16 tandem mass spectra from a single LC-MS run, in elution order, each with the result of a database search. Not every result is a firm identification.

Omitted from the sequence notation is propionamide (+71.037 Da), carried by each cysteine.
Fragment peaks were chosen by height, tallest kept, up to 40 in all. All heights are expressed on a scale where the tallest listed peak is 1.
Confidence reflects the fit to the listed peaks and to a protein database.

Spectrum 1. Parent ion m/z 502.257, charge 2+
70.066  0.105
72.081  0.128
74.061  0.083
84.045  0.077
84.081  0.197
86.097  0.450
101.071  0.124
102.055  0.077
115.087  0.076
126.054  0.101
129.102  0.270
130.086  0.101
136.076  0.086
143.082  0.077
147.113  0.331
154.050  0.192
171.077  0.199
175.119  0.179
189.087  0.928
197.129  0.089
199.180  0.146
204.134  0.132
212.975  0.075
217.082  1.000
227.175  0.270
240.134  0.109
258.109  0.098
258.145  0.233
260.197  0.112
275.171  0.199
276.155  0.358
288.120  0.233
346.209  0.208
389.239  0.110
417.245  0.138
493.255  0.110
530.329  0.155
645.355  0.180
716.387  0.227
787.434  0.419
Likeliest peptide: SEAAN[Deamidated]LAAAGK
Confidence: confident
Chemical formula: C41H70N12O17 | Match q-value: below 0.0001 | Order taken from the database: S1-E2
Annotated peaks:
m/z 147.113: y1
m/z 204.134: y2
m/z 275.171: y3
m/z 346.209: y4
m/z 417.245: y5
m/z 530.329: y6
m/z 645.355: y7
m/z 716.387: y8
m/z 787.434: y9
m/z 217.082: b2
m/z 288.120: b3
m/z 129.102: y1-H2O
m/z 130.086: y1-NH3
m/z 258.145: y3-NH3
m/z 189.087: a2
m/z 493.255: p-H2O(2+)
m/z 115.087: int. AA-CO
m/z 143.082: int. AA
m/z 258.109: int. AAN[Deamidated]
m/z 84.045: immonium E-H2O
m/z 84.081: immonium K-NH3
m/z 86.097: immonium L/I
m/z 102.055: immonium E

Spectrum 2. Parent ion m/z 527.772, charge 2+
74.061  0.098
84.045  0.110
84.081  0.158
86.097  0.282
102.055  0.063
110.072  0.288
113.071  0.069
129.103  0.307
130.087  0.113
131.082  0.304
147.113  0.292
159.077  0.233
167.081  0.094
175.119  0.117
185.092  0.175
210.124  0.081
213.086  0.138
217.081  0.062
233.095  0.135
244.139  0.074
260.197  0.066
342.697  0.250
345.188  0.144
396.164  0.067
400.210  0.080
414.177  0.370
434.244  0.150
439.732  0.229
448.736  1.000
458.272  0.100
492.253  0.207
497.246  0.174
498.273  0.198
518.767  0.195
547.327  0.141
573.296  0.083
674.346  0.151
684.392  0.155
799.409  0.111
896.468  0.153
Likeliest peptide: ASPDHICIK
Confidence: confident
Chemical formula: C45H75N13O14S | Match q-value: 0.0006 | Order taken from the database: none
Annotated peaks:
m/z 147.113: y1
m/z 260.197: y2
m/z 434.244: y3
m/z 547.327: y4
m/z 684.392: y5
m/z 342.697: y5(2+)
m/z 799.409: y6
m/z 400.210: y6(2+)
m/z 896.468: y7
m/z 448.736: y7(2+)
m/z 492.253: y8(2+)
m/z 159.077: b2
m/z 129.103: y1-H2O
m/z 130.087: y1-NH3
m/z 439.732: y7-H2O(2+)
m/z 131.082: a2
m/z 518.767: p-H2O(2+)
m/z 167.081: int. SP-H2O
m/z 185.092: int. SP
m/z 213.086: int. PD
m/z 84.081: immonium K-NH3
m/z 86.097: immonium L/I
m/z 110.072: immonium H

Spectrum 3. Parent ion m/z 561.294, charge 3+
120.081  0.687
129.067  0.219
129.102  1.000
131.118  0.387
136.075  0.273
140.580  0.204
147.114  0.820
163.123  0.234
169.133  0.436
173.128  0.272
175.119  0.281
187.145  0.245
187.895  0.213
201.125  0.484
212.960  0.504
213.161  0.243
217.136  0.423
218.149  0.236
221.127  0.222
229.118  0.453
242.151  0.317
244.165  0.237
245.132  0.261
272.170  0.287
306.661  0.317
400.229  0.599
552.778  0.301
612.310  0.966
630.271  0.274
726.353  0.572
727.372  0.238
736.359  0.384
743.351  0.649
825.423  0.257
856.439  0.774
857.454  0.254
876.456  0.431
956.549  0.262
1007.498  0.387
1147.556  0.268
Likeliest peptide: KAEEGDLLVNPDQPR picked at isotope +1
Confidence: confident
Chemical formula: C71H117N21O26 | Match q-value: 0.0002 | Order taken from the database: K1-D6, P11-D12
Annotated peaks:
m/z 175.119: y1
m/z 272.170: y2
m/z 400.229: y3
m/z 612.310: y5
m/z 306.661: y5(2+)
m/z 726.353: y6
m/z 825.423: y7
m/z 630.271: b6
m/z 743.351: b7
m/z 856.439: b8

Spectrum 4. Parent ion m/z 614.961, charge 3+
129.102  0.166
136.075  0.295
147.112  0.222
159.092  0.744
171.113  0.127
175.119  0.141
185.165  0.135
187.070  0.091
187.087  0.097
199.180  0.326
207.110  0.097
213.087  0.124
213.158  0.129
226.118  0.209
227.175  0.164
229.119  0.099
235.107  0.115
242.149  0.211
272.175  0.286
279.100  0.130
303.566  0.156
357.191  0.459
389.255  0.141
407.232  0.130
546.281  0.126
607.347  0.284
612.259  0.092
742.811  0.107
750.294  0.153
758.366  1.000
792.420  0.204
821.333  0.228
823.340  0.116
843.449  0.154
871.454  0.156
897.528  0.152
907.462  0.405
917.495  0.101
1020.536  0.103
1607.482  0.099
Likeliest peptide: YDIGDGEAIDGQSLM[Oxidation]IK picked at isotope +2
Confidence: confident
Chemical formula: C78H125N19O30S | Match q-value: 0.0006 | Order taken from the database: Y1-D2, I3-E7, G11-Q12, S13-L14, M15-I16
Annotated peaks:
m/z 147.112: y1
m/z 407.232: y3
m/z 607.347: y5
m/z 792.420: y7
m/z 907.462: y8
m/z 1020.536: y9
m/z 279.100: b2
m/z 750.294: b7
m/z 821.333: b8
m/z 129.102: y1-H2O
m/z 136.075: immonium Y

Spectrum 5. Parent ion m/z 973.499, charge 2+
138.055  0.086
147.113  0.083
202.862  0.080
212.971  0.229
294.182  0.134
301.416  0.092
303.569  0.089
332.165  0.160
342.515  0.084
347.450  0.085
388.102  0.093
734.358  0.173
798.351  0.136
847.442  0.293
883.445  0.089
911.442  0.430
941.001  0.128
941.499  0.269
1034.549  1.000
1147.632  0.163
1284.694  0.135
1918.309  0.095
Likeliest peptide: AM[Oxidation]LSNQHIPLESSNLFK picked at isotope +1
Confidence: probable
Chemical formula: C85H137N23O27S | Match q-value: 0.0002 | Order taken from the database: A1-L3, S4-Q6, P9-L15
Annotated peaks:
m/z 147.113: y1
m/z 294.182: y2
m/z 1034.549: y9
m/z 1147.632: y10
m/z 1284.694: y11
m/z 332.165: b3
m/z 798.351: b7
m/z 911.442: b8
m/z 734.358: b7-CH4SO
m/z 847.442: b8-CH4SO
m/z 883.445: a8
m/z 941.001: p-CH4SO(2+)
m/z 941.499: p-CH4SO(2+)+i

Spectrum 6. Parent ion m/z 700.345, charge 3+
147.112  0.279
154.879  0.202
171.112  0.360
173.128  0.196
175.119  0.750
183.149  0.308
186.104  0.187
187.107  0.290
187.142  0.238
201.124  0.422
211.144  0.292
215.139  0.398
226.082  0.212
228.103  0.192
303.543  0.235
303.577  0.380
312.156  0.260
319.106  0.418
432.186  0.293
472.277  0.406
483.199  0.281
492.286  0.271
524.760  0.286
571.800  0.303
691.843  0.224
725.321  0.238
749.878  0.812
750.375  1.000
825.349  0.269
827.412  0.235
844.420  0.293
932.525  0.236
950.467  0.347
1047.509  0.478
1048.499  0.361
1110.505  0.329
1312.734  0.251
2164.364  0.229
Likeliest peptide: GM[Oxidation]NLPAPPGVTPDDLDAFVR picked at isotope +1
Confidence: probable
Chemical formula: C92H144N24O30S | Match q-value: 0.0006 | Order taken from the database: G1-N3, P5-A6, P7-V10, P12-D16, A17-V19
Annotated peaks:
m/z 175.119: y1
m/z 492.286: y4
m/z 1047.509: y9
m/z 749.878: y14(2+)
m/z 319.106: b3
m/z 432.186: b4
m/z 950.467: b10
m/z 750.375: y14(2+)+i

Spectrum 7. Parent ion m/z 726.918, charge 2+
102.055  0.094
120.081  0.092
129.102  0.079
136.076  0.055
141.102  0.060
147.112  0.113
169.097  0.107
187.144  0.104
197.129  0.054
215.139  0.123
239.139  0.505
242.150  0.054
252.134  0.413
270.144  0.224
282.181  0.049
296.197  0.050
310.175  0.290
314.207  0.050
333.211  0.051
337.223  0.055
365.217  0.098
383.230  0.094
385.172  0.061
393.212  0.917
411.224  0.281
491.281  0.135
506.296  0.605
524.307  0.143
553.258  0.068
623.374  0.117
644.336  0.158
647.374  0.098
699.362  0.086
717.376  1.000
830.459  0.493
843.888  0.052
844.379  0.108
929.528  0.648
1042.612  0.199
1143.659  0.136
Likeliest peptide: [Formyl]-IPATIVLPEGTSVK
Confidence: probable
Chemical formula: C66H113N15O21 | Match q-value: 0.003 | Order taken from the database: I1-P2, P8-E9, G10-T11, S12-V13
Annotated peaks:
m/z 147.112: y1
m/z 333.211: y3
m/z 491.281: y5
m/z 717.376: y7
m/z 830.459: y8
m/z 929.528: y9
m/z 1042.612: y10
m/z 1143.659: y11
m/z 239.139: b2
m/z 310.175: b3
m/z 411.224: b4
m/z 524.307: b5
m/z 623.374: b6
m/z 129.102: y1-H2O
m/z 699.362: y7-H2O
m/z 647.374: y13-H2O(2+)
m/z 393.212: b4-H2O
m/z 506.296: b5-H2O
m/z 282.181: a3
m/z 383.230: a4
m/z 141.102: int. PA-CO
m/z 169.097: int. PA
m/z 187.144: int. TI-CO
m/z 197.129: int. TI-H2O
m/z 215.139: int. TI
m/z 252.134: int. PAT-H2O
m/z 270.144: int. PAT
m/z 296.197: int. TIV-H2O
m/z 314.207: int. TIV
m/z 385.172: int. PEGT
m/z 102.055: immonium E

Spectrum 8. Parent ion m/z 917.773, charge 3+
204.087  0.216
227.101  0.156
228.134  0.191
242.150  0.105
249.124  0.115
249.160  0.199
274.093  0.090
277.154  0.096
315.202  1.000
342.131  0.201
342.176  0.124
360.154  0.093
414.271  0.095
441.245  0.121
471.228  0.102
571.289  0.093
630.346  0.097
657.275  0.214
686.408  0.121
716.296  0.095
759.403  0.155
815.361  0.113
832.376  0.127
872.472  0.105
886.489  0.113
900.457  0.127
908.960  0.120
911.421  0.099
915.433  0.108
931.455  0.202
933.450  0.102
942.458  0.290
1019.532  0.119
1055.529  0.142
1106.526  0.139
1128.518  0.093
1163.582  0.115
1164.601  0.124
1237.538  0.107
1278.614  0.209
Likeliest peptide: VQNVEDFVPEDSLDGSFLEDTVPAK picked at isotope +1
Confidence: confident
Chemical formula: C121H184N28O45 | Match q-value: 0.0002 | Order taken from the database: V1-Q2, E5-F7, P9-L13, G15-S16, L18-E19, D20-T21, P23-K25
Annotated peaks:
m/z 315.202: y3
m/z 414.271: y4
m/z 630.346: y6
m/z 872.472: y8
m/z 1019.532: y9
m/z 1163.582: y11
m/z 1278.614: y12
m/z 228.134: b2
m/z 342.176: b3
m/z 441.245: b4
m/z 832.376: b7
m/z 931.455: b8
m/z 249.160: y5-H2O(2+)
m/z 815.361: b7-NH3
m/z 911.421: p-H2O(3+)
m/z 227.101: int. PE
m/z 342.131: int. PED
m/z 657.275: int. PEDSLD

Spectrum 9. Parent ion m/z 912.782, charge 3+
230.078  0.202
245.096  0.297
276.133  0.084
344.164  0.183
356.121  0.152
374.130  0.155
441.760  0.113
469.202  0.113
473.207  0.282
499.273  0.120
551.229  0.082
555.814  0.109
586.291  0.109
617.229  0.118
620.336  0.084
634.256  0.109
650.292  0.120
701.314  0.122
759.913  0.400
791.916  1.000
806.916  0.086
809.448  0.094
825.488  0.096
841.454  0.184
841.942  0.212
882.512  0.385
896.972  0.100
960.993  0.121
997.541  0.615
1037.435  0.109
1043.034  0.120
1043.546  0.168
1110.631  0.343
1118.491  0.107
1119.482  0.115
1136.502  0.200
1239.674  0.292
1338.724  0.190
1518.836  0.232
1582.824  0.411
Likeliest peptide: unknown

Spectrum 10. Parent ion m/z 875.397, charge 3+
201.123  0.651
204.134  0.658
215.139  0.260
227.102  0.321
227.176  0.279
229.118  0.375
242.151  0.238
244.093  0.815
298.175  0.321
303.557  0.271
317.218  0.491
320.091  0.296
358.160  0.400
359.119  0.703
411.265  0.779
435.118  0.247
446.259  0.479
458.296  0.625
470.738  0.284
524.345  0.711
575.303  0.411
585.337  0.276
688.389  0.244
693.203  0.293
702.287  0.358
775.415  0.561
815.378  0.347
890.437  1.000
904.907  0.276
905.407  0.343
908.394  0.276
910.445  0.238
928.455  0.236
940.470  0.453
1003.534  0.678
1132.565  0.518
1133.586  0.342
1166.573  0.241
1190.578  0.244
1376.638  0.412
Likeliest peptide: NEDLTELLN[Deamidated]GM[Oxidation]DEELDSLEELGK picked at isotope +1
Confidence: probable
Chemical formula: C108H175N25O48S | Order taken from the database: N1-E2, L4-E6, N9-M11, D12-E13, G22-K23
Annotated peaks:
m/z 204.134: y2
m/z 317.218: y3
m/z 446.259: y4
m/z 575.303: y5
m/z 688.389: y6
m/z 775.415: y7
m/z 890.437: y8
m/z 1003.534: y9
m/z 1132.565: y10
m/z 1376.638: y12
m/z 904.907: y16(2+)
m/z 244.093: b2
m/z 359.119: b3
m/z 702.287: b6
m/z 815.378: b7
m/z 928.455: b8
m/z 910.445: b8-H2O
m/z 201.123: int. SL
m/z 215.139: int. LT
m/z 227.176: int. LL
m/z 229.118: int. DL
m/z 320.091: int. N[Deamidated]GM[Oxidation]
m/z 358.160: int. EDL
m/z 435.118: int. N[Deamidated]GM[Oxidation]D
m/z 905.407: y16(2+)+i

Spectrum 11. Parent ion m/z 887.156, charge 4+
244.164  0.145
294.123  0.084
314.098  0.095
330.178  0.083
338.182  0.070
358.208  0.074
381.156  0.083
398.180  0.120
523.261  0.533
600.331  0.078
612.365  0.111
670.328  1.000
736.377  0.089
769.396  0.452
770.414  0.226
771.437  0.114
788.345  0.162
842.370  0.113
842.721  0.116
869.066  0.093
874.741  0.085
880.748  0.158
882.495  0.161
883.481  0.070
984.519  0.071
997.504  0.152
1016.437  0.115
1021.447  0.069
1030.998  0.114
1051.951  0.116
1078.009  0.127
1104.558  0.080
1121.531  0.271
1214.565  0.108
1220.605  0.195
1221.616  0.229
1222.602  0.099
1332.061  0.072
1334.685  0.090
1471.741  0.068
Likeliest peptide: ISFYM[Oxidation]TNYGEEGTHVGSAAALDDTDLVFGQYR picked at isotope +2
Confidence: probable
Alternative assignments: ISFYMTNYGEEGTH[Oxidation]VGSAAALDDTDLVFGQYR picked at isotope +2 [unlikely]
Positional isomers that this scan does not fully resolve.
Chemical formula: C156H227N39O54S | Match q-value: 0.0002 | Order taken from the database: I1-A19, L21-T24, D25-L26, G29-Q30, Y31-R32
Annotated peaks for the leading candidate:
m/z 338.182: y2
m/z 523.261: y4
m/z 670.328: y5
m/z 769.396: y6
m/z 997.504: y8
m/z 1016.437: b19(2+)
m/z 1051.951: b20(2+)
m/z 330.178: b3-H2O

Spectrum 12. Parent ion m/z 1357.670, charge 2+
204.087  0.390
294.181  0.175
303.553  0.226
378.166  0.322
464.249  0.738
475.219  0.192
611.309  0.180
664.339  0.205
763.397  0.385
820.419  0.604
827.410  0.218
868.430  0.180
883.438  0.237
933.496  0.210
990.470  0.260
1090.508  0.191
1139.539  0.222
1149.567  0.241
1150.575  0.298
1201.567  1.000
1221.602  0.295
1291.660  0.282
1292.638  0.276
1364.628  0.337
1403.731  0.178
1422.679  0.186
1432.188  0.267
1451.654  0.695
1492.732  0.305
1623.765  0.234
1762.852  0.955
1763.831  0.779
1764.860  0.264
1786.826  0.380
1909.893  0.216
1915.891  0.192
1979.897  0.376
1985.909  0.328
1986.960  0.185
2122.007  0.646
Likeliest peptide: VTNGELLAQYMAEAASELGPTTPYGK picked at isotope +3
Confidence: possible
Alternative assignments: VTNGELLAQ[Deamidated]YMAEAASELGPTTPYGK picked at isotope +2 [unlikely]
Deamidation and a 13C precursor both add about 1 Da.
Annotated peaks for the leading candidate:
m/z 464.249: y4
m/z 763.397: y7
m/z 820.419: y8
m/z 933.496: y9
m/z 1149.567: y11
m/z 1291.660: b12
m/z 1150.575: y11+i

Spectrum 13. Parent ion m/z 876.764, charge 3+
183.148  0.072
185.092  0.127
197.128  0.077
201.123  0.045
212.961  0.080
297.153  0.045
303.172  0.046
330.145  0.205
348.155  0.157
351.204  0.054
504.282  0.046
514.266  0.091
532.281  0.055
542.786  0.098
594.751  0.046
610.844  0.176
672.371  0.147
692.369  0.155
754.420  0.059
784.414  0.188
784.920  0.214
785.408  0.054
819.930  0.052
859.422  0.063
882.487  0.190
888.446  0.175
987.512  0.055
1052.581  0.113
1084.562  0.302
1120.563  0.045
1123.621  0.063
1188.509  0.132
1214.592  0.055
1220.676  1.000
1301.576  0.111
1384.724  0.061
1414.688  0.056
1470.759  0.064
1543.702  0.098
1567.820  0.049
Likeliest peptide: VDFALSCHEDLLEPVSEPIEWK picked at isotope +1
Confidence: probable
Chemical formula: C119H179N27O38S | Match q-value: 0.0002 | Order taken from the database: V1-D10, L12-E13, S16-E17, P18-K22
Annotated peaks:
m/z 672.371: y5
m/z 888.446: y7
m/z 987.512: y8
m/z 1084.562: y9
m/z 542.786: y9(2+)
m/z 1188.509: b10
m/z 594.751: b10(2+)
m/z 1301.576: b11
m/z 1543.702: b13

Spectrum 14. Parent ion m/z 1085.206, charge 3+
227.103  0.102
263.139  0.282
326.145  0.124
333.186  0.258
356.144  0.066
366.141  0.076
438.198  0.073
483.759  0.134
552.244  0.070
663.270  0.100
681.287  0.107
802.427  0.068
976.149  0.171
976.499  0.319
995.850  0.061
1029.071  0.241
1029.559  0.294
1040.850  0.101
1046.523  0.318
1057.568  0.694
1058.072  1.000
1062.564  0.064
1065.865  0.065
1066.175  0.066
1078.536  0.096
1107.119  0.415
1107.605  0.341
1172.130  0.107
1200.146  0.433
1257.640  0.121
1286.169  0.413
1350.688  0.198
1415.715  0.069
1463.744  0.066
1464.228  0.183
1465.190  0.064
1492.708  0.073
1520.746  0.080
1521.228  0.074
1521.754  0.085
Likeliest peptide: GGPGGPEEGDGEVGPATALTFLYLPRPPADSAR picked at isotope +2
Confidence: probable
Chemical formula: C143H219N39O48 | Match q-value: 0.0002 | Order taken from the database: P6-E7, G11-E12, P15-L19, T20-L24, P25-D30, S31-R33
Annotated peaks:
m/z 333.186: y3
m/z 483.759: y9(2+)
m/z 802.427: y14(2+)
m/z 1029.071: y19(2+)
m/z 1057.568: y20(2+)
m/z 1107.119: y21(2+)
m/z 1200.146: y23(2+)
m/z 1257.640: y24(2+)
m/z 1286.169: y25(2+)
m/z 1350.688: y26(2+)
m/z 1463.744: y28(2+)
m/z 1520.746: y30(2+)
m/z 1046.523: y31(3+)
m/z 326.145: b5
m/z 552.244: b7
m/z 681.287: b8
m/z 1062.564: y10-NH3
m/z 663.270: b8-H2O
m/z 1078.536: p-H2O(3+)
m/z 227.103: int. PE
m/z 356.144: int. PEE
m/z 438.198: int. PGGPE
m/z 1058.072: y20(2+)+i

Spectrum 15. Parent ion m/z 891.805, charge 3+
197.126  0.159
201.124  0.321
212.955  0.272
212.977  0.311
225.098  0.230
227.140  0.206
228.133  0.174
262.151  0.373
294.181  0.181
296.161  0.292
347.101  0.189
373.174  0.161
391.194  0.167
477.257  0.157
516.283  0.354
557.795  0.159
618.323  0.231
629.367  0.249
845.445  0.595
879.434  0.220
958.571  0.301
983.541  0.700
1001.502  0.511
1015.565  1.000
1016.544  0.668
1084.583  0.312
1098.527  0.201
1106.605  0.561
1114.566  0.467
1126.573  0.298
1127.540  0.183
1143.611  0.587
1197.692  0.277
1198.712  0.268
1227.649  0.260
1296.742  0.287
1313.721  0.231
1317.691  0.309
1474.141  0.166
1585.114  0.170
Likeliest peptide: KLSQTAEQDLIMGLQGLNLNLESR picked at isotope +2
Confidence: confident
Chemical formula: C113H195N33O39S | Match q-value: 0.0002 | Order taken from the database: K1-A6, E7-D9, G13-L14, G16-L17, N18-L19, S23-R24
Annotated peaks:
m/z 262.151: y2
m/z 391.194: y3
m/z 618.323: y5
m/z 845.445: y7
m/z 1015.565: y9
m/z 1143.611: y10
m/z 1313.721: y12
m/z 629.367: b6
m/z 1001.502: b9
m/z 1114.566: b10
m/z 557.795: b10(2+)
m/z 1227.649: b11
m/z 1084.583: b20(2+)
m/z 1126.573: y10-NH3
m/z 201.124: int. LS
m/z 228.133: int. LN

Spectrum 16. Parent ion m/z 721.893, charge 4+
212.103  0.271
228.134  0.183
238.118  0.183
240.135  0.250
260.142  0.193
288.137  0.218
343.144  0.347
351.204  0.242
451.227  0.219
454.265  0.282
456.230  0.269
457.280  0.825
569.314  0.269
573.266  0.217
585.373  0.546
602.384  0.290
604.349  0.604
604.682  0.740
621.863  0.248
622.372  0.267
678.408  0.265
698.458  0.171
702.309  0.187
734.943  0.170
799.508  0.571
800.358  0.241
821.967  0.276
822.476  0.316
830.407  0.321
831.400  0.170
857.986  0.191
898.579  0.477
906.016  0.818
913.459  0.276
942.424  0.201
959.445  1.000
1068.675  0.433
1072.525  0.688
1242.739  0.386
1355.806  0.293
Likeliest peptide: KEPVFNDELPACILCGIVTIKPNVK picked at isotope +2
Confidence: confident
Chemical formula: C130H216N32O37S2 | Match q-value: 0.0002 | Order taken from the database: K1-V4, F5-D7, P10-A11, G16-I17, P22-K25
Annotated peaks:
m/z 457.280: y4
m/z 585.373: y5
m/z 698.458: y6
m/z 799.508: y7
m/z 898.579: y8
m/z 1068.675: y10
m/z 1242.739: y11
m/z 621.863: y11(2+)
m/z 1355.806: y12
m/z 678.408: y12(2+)
m/z 734.943: y13(2+)
m/z 821.967: y14(2+)
m/z 906.016: y16(2+)
m/z 604.349: y16(3+)
m/z 454.265: b4
m/z 830.407: b7
m/z 959.445: b8
m/z 1072.525: b9
m/z 240.135: b2-H2O
m/z 942.424: b8-NH3
m/z 212.103: int. PN
m/z 260.142: int. CI-CO
m/z 288.137: int. CI
m/z 343.144: int. PAC
m/z 456.230: int. LPAC
m/z 569.314: int. PACIL
m/z 573.266: int. PVFND
m/z 702.309: int. PVFNDE
m/z 604.682: y16(3+)+i
m/z 822.476: y14(2+)+i

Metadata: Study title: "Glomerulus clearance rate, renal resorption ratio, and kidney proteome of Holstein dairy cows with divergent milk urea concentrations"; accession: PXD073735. The sample derives from Bos taurus. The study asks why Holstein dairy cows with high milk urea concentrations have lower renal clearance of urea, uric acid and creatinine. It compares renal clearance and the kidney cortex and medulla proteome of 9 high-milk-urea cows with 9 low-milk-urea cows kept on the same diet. Conditions of this sample: strain: German Holstein; material: kidney cortex and medulla; medium: total mixed ration, 15% crude protein. Digested with trypsin. The instrument used was Q Exactive HF.